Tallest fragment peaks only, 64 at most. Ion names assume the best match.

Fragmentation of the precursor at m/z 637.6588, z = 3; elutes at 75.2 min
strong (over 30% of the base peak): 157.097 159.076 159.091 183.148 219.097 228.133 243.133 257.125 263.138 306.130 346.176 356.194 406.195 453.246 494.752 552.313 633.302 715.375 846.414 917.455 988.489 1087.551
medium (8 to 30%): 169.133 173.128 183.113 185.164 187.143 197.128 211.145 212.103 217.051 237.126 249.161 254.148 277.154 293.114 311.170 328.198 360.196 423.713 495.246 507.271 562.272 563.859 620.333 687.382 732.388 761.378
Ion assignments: y2 +AE 219.097; y3 +S 306.130; b2 +VG 157.097; b3 +A 228.133; b5 +GA 356.194; b6 +P 453.246; b7 +V 552.313; b8 +Y 715.375; b9 +M 846.414; b10 +A 917.455; b11 +A 988.489; b12 +V 1087.551; a5 328.198; a8 687.382; int. GAGA 257.125; int. LEY 406.195; int. PVYMA 562.272; int. PVYMAA 633.302
Candidate peptides:
- VGAGAPVYMAAVLEYLSAE	0.99
Modifications: none
Explained intensity: 50%
Observed mass: 1909.955 Da
Termini: one end was not made by the enzyme
Stretches of unproven order: V1-G2, G4-A5, L13-L16, A18-E19

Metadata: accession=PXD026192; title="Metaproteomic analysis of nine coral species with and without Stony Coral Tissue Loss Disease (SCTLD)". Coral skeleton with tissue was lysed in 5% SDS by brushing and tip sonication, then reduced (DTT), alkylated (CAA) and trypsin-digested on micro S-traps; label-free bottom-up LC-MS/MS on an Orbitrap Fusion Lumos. Proteolytic enzyme: trypsin. Acquired on Orbitrap Fusion Lumos.